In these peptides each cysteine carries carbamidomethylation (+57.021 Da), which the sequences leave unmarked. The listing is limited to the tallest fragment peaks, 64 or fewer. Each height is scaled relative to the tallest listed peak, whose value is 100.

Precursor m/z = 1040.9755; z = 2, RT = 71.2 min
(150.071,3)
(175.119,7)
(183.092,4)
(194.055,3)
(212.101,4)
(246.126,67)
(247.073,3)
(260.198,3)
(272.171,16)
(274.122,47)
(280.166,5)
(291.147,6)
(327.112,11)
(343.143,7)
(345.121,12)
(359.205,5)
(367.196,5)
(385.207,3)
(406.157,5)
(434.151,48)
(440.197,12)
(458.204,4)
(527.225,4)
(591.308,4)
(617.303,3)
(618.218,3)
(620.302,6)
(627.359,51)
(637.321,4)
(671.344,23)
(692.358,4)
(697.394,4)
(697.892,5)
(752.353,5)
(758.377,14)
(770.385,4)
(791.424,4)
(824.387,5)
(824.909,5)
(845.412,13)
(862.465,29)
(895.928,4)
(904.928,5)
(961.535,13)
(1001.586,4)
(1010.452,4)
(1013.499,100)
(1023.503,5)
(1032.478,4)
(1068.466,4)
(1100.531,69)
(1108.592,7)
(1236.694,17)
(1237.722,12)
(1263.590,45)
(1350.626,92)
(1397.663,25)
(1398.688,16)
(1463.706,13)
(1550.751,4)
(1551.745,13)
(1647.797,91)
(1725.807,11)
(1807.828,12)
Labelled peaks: 175.119 (y1), 246.126 (a2), 272.171 (y2), 274.122 (b2), 327.112 (internal CPS-H2O), 345.121 (internal CPS), 359.205 (y3), 385.207 (internal PSLS), 406.157 (a3), 434.151 (b3), 458.204 (internal ICPS), 671.344 (y6), 758.377 (y7), 845.412 (y8), 1013.499 (y10), 1100.531 (y11), 1263.590 (y12), 1350.626 (y13), 1463.706 (y14), 1550.751 (y15), 1647.797 (y16), 1807.828 (y17)
Suggested sequence: CICPSLSYSPASSPQSSPR
Estimated confidence: 0.99
Runners-up: none found
Modifications: only the fixed ones | Chemical formula: C86H137N25O31S2 | Calculated monoisotopic mass: 2079.9354 Da | Precursor mass error: +0.5 ppm | Share of listed intensity explained: 67% | Source protein: Calcium/calmodulin-dependent protein kinase kinase 2 (Camkk2, Q8C078) | Organism: Mus musculus | Neutral mass: 2079.936 Da

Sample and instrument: The sample was prepared from Mus musculus. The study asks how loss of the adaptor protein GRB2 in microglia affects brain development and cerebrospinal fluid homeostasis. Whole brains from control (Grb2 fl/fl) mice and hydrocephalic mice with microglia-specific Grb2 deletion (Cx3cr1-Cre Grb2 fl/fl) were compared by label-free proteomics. Sample conditions: material: whole brain; genotype: wild type (Grb2 fl/fl control). Proteolytic enzyme: trypsin. Setup: Q Exactive Plus, HCD.